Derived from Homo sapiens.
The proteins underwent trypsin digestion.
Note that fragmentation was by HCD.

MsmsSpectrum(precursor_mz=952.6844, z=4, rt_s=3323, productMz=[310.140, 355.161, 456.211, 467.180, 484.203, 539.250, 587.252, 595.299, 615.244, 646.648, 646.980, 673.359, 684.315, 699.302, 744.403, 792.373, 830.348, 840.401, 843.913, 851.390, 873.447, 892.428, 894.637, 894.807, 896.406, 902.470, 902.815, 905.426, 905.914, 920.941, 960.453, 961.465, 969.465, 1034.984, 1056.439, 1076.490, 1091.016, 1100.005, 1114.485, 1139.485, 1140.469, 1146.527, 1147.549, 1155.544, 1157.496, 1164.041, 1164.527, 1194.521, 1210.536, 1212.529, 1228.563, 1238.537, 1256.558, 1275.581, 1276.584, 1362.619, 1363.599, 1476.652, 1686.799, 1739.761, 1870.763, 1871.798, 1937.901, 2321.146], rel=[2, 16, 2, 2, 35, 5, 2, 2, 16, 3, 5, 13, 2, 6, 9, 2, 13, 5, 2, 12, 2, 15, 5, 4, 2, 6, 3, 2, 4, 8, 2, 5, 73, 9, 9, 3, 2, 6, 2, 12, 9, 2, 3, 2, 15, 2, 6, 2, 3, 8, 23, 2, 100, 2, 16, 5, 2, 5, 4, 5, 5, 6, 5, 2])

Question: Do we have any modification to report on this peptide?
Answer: Yes. The peptide carries the following: cyclisation to pyroglutamate on the N-terminus.

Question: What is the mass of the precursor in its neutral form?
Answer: Multiplying (m/z − 1.00728) by 4 gives a neutral mass of 3806.708 Da.

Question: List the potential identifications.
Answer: [-17.0265]-QSQESRMPETVPQEEMPGPPLNSESGEEAPTGRDK (very strong, 99%)

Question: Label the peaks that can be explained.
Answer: int PQE (355.161); int PQEE (484.203); int PQEEM (615.244); y19^3 (646.648); y19^3+i (646.980); y6 (673.359); b6 (699.302); y7 (744.403); b7 (830.348); y16^2 (843.913); y24^3 (851.390); y8 (873.447); y17^2 (892.428); y18^2 (920.941); y19-18^2 (960.453); y19^2 (969.465); y20^2 (1034.984); b9 (1056.439); b10-18 (1139.485); b10-17 (1140.469); y11 (1146.527); b10 (1157.496); y22^2 (1164.041); a11 (1228.563); b11-18 (1238.537); b11 (1256.558); y12 (1275.581); y24^2 (1276.584); y13 (1362.619); y14 (1476.652); y16 (1686.799); b15 (1739.761); y19 (1937.901)